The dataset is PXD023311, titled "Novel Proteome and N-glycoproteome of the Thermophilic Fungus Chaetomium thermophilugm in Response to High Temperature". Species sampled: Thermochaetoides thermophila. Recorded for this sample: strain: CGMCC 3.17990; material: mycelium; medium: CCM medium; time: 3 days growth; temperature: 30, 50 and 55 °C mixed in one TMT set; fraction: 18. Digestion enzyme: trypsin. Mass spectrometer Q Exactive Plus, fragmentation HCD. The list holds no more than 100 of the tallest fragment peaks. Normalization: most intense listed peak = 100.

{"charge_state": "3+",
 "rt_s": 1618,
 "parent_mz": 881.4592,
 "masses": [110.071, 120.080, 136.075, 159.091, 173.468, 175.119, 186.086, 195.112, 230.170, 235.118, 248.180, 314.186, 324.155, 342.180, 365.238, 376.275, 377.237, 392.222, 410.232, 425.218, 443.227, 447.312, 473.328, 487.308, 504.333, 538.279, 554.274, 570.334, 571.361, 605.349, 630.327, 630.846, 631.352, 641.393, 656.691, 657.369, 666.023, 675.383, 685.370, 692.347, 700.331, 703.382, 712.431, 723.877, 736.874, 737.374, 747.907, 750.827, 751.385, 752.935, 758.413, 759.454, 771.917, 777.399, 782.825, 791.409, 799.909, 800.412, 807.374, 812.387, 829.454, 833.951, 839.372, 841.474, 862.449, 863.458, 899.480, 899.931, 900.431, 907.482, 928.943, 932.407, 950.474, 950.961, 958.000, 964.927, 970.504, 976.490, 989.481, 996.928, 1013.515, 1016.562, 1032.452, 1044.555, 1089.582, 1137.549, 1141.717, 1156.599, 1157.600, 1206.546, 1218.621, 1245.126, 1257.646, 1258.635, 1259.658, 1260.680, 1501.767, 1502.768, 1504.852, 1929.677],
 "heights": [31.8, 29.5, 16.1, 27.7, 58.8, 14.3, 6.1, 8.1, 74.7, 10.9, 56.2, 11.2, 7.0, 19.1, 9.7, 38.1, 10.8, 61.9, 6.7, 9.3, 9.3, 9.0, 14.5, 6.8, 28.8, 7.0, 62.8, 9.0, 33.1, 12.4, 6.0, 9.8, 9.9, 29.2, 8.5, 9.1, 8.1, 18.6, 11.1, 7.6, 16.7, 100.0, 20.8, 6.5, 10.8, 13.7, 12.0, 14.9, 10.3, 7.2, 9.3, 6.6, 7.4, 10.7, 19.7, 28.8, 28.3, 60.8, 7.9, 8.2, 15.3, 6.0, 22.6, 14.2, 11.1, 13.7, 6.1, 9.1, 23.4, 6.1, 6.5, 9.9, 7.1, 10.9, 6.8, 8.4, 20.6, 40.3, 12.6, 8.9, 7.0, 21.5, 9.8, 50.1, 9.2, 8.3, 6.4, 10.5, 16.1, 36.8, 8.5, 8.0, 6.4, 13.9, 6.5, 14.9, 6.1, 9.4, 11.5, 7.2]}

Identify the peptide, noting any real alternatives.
{"(ac)-SESK(tmt)PPFPPFTWEEAHQK(tmt)": "firm"}

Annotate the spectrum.
110.071 [immonium H] | 120.080 [immonium F] | 159.091 [immonium W] | 230.170 [cleaved tag] | 342.180 [int(PPF)] | 376.275 [y1] | 443.227 [int(PPFT)] | 487.308 [y2-17] | 504.333 [y2] | 641.393 [y3] | 675.383 [a4] | 685.370 [b4-18] | 703.382 [b4] | 712.431 [y4] | 751.385 [y10(2+)] | 799.909 [y11(2+)] | 841.474 [y5] | 970.504 [y6] | 1016.562 [a7] | 1044.555 [b7] | 1156.599 [y7] | 1257.646 [y8] | 1501.767 [y10] | 1502.768 [y10 iso1]

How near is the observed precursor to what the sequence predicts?
Since the calculated m/z is 881.4600, the error works out to -0.9 ppm.